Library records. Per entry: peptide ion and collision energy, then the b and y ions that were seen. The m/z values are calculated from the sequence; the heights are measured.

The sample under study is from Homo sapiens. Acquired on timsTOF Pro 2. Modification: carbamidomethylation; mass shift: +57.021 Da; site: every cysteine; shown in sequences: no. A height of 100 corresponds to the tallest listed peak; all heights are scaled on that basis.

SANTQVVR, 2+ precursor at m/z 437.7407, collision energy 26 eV
[787.442] 4 "y7"
[716.405] 100 "y6"
[700.362] 19 "b7"
[602.362] 68 "y5"
[601.294] 9 "b6"
[502.226] 3 "b5"
[501.314] 34 "y4"
[374.167] 19 "b4"
[373.256] 41 "y3"
[274.187] 51 "y2"

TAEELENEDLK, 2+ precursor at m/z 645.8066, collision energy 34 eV
[1118.521] 25 "y9"
[1031.416] 47 "b9"
[989.479] 46 "y8"
[916.389] 31 "b8"
[860.436] 34 "y7"
[787.347] 36 "b7"
[747.352] 22 "y6"
[673.304] 19 "b6"
[618.309] 58 "y5"
[504.266] 23 "y4"
[431.177] 56 "b4"
[375.224] 20 "y3"
[302.135] 30 "b3"
[260.197] 100 "y2"

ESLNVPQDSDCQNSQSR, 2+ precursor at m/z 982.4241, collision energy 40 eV
[1421.571] 55 "y12"
[1196.460] 69 "y10"
[1081.433] 93 "y9"
[591.284] 100 "y5"
[543.277] 81 "b5"
[444.209] 26 "b4"
[390.210] 83 "y3"

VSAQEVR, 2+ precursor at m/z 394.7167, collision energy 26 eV
[689.358] 100 "y6"
[602.326] 70 "y5"
[531.289] 21 "y4"
[515.246] 8 "b5"
[403.230] 26 "y3"
[386.203] 10 "b4"
[274.187] 13 "y2"
[258.145] 11 "b3"

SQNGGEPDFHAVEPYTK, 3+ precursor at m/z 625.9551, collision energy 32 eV
[830.884] 91 "y15²⁺"
[736.388] 84 "y6"
[652.320] 93 "y11²⁺"
[620.273] 100 "b12²⁺"
[508.277] 60 "y4"

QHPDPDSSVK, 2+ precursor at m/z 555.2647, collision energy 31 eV
[864.348] 85 "b8"
[844.405] 56 "y8"
[632.325] 92 "y6"
[420.245] 48 "y4"
[266.125] 100 "b2"

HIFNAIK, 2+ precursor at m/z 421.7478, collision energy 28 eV
[705.429] 25 "y6"
[696.383] 17 "b6"
[592.345] 28 "y5"
[583.299] 100 "b5"
[512.262] 91 "b4"
[445.277] 46 "y4"
[398.219] 46 "b3"
[331.234] 26 "y3"
[260.197] 26 "y2"
[251.150] 61 "b2"

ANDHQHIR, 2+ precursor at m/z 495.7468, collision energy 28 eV
[919.449] 15 "y7"
[816.375] 27 "b7"
[805.406] 56 "y6"
[703.291] 100 "b6"
[690.379] 77 "y5"
[566.232] 51 "b5"
[553.320] 53 "y4"
[438.173] 30 "b4"
[425.262] 84 "y3"
[288.203] 48 "y2"

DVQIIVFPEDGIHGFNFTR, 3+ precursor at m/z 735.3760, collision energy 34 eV
[1045.047] 23 "y18²⁺"
[995.513] 22 "y17²⁺"
[931.483] 32 "y16²⁺"
[874.941] 100 "y15²⁺"
[741.368] 24 "y6"
[732.380] 23 "b13²⁺"
[456.245] 68 "b4"
[343.161] 96 "b3"
[215.103] 40 "b2"

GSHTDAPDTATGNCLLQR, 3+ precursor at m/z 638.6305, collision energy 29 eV
[1032.526] 16 "y9"
[961.488] 19 "y8"
[953.396] 45 "b10"
[882.359] 23 "b9"
[860.441] 48 "y7"
[803.419] 35 "y6"
[781.311] 19 "b8"
[693.273] 23 "b14²⁺"
[689.376] 18 "y5"
[666.284] 8 "b7"
[569.231] 80 "b6"
[556.236] 20 "b12²⁺"
[529.346] 58 "y4"
[527.725] 100 "b11²⁺"
[516.766] 20 "y9²⁺"
[498.194] 28 "b5"
[481.248] 98 "y8²⁺"
[477.202] 31 "b10²⁺"
[441.683] 88 "b9²⁺"
[416.262] 39 "y3"
[402.213] 38 "y6²⁺"
[391.159] 45 "b8²⁺"
[383.167] 23 "b4"
[345.192] 58 "y5²⁺"
[303.178] 22 "y2"
[282.120] 31 "b3"

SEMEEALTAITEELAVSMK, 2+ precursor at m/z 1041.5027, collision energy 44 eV
[1120.592] 13 "y10"
[1007.508] 30 "y9"
[906.460] 36 "y8"
[891.376] 52 "b8"
[790.329] 32 "b7"
[777.417] 60 "y7"
[677.245] 78 "b6"
[606.208] 44 "b5"
[535.291] 65 "y5"
[477.165] 36 "b4"
[464.254] 86 "y4"
[365.185] 100 "y3"
[348.122] 66 "b3"

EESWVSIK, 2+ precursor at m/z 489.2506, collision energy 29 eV
[848.451] 8 "y7"
[719.409] 51 "y6"
[632.377] 13 "y5"
[532.204] 5 "b4"
[446.297] 100 "y4"
[347.229] 74 "y3"
[346.124] 11 "b3"
[260.197] 30 "y2"
[259.092] 9 "b2"

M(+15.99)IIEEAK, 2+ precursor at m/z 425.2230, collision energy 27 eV
[703.333] 13 "b6"
[702.403] 26 "y6"
[632.296] 17 "b5"
[589.319] 100 "y5"
[503.253] 11 "b4"
[476.235] 68 "y4"
[374.211] 6 "b3"
[347.193] 32 "y3"
[261.127] 7 "b2"
[218.150] 41 "y2"